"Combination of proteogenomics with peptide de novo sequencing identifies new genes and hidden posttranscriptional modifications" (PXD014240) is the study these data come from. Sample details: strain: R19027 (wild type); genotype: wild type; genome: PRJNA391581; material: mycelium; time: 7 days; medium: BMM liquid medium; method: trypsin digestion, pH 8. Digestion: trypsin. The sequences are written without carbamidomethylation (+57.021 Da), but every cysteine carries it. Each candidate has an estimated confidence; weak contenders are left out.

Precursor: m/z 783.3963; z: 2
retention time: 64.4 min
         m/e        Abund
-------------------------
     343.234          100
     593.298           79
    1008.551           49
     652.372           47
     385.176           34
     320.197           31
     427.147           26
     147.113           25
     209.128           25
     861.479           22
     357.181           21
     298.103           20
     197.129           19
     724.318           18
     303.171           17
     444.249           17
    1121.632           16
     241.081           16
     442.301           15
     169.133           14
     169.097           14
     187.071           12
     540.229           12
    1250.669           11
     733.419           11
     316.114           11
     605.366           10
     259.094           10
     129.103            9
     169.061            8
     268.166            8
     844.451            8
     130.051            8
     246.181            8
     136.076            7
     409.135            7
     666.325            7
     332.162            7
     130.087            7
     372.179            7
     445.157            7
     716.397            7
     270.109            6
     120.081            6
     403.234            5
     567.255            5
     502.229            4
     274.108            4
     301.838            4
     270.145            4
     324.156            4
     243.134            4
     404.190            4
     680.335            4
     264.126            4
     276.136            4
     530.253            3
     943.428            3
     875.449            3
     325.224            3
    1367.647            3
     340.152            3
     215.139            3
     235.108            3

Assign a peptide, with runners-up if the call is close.
* EGEELFQQYVPVK | almost certain, 99%

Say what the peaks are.
120.08	F immonium
129.10	y(1)-H2O
130.09	y(1)-NH3
136.08	Y immonium
147.11	y(1)
169.06	b(2)-H2O
169.13	internal VP-CO
187.07	b(2)
197.13	internal VP
215.14	internal EL-CO
241.08	internal EE-H2O
243.13	internal EL
246.18	y(2)
259.09	internal EE
276.14	internal FQ
298.10	b(3)-H2O
316.11	b(3)
325.22	y(3)-H2O
343.23	y(3)
372.18	internal EEL
404.19	internal FQQ
427.15	b(4)-H2O
442.30	y(4)
445.16	b(4)
540.23	b(5)-H2O
567.26	internal FQQY
605.37	y(5)
716.40	y(6)-NH3
733.42	y(6)
844.45	y(7)-NH3
861.48	y(7)
1008.55	y(8)
1121.63	y(9)
1250.67	y(10)

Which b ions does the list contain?
b2, b3 and b4.

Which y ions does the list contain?
y1, y2, y3, y4, y5, y6, y7, y8, y9 and y10.